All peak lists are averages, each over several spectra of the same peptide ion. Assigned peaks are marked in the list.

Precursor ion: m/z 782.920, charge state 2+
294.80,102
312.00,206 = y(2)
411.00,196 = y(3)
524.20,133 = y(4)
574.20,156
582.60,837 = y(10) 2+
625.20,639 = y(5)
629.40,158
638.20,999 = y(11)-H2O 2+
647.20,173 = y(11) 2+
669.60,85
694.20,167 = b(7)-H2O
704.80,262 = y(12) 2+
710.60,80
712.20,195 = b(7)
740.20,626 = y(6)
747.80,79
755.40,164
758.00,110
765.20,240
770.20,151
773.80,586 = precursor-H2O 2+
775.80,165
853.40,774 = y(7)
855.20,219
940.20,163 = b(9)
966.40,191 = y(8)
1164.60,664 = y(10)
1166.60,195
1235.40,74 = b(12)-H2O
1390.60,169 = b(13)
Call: GVDEPTIIDTLVHR - 99%
Mods: none | Chemical formula: C68H113N19O23 | Monoisotopic mass: 1563.8257 Da | Backbone bonds with an ion: 11 of 13

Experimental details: Source species: Danio rerio. Acquired with CID fragmentation. Fragment masses are of low resolution, good to about 0.5 m/z.